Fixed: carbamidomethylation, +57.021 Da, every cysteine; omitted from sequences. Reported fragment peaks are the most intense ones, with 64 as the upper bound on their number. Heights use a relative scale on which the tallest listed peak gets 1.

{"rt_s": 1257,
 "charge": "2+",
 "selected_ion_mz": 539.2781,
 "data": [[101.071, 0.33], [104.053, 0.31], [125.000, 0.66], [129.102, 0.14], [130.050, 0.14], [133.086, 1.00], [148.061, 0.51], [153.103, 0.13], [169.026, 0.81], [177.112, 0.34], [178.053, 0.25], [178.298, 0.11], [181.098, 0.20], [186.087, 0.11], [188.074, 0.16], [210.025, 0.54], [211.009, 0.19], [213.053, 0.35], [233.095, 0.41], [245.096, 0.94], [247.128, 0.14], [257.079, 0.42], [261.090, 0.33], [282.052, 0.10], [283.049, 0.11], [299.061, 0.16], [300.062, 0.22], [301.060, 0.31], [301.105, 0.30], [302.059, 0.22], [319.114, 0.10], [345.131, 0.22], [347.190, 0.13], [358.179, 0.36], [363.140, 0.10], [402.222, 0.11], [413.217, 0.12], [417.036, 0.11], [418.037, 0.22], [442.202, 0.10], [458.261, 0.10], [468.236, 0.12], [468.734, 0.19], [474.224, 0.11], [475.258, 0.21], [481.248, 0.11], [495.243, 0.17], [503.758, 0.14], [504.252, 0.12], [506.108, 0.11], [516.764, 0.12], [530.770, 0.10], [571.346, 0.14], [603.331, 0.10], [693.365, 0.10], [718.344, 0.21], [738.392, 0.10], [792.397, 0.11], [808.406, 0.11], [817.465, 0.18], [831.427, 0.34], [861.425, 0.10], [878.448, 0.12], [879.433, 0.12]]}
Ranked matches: {"METLKDIVE": "confident"}
Formula: C46H80N10O17S
Theoretical neutral mass: 1076.5424 Da
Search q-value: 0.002
Protein: Zinc-alpha-2-glycoprotein (AZGP1, P25311)
Location: 98-106
Measured neutral mass: 1076.542 Da
Residues whose order the peaks leave open: M1-E2, T3-L4, K5-D6
What each peak is: [(148.061, "y1+ +E"), (247.128, "y2+ +V"), (603.331, "y5+ +KDI"), (817.465, "y7+ +TL"), (261.090, "b2+ +ME"), (718.344, "b6+"), (831.427, "b7+ +I"), (130.050, "y1-H2O+"), (233.095, "a2+"), (530.770, "precursor-NH3++"), (104.053, "immonium M")]

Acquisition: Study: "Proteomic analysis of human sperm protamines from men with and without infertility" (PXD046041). The sample comes from Homo sapiens. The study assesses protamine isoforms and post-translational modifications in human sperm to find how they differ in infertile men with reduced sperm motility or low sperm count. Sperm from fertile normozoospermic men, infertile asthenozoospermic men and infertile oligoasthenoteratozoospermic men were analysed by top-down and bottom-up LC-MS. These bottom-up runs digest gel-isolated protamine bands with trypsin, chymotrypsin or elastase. The sample: material: sperm; extract: acid-extracted protamines, gel bands of protamine 1 and 2. The sample was digested using chymotrypsin. The mass spectrometer used for acquisition was Orbitrap Fusion Lumos.